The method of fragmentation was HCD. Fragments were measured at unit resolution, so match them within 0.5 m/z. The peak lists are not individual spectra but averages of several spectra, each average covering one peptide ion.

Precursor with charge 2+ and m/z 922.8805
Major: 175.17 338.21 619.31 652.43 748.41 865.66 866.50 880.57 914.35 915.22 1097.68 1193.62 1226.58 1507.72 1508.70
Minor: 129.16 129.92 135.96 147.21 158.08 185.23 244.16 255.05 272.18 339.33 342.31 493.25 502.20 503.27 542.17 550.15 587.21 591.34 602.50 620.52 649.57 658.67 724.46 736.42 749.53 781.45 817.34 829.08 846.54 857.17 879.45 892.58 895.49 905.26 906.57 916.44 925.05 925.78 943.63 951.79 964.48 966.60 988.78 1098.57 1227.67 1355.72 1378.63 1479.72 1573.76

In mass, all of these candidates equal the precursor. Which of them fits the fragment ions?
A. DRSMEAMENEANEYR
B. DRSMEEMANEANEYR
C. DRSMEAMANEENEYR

B, sequence DRSMEEMANEANEYR. b and y ions with a match: 14 for A, 18 for B and 12 for C.

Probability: 99%
Matched peaks:
* 865.66 = y14^2
* 914.35 = parent-H2O^2
* 338.21 = y2
* 175.17 = y1
* 1507.72 = b13
* 652.43 = y5
* 1508.70 = b13 M+1
* 748.41 = b6
* 1226.58 = y10
* 1193.62 = b10
* 1097.68 = y9
* 619.31 = b5
* 272.18 = b2
* 966.60 = y8
* 255.05 = b2-NH3
* 342.31 = b3-NH3
* 879.45 = b7
* 1227.67 = y10 M+1
* 1378.63 = b12
* 1573.76 = y13
* 749.53 = b6 M+1
* 244.16 = a2
* 602.50 = b5-NH3
* 1098.57 = y9 M+1
* 1355.72 = y11
* 781.45 = y6
* 895.49 = y7
* 591.34 = a5
* 158.08 = y1-NH3
* 1479.72 = a13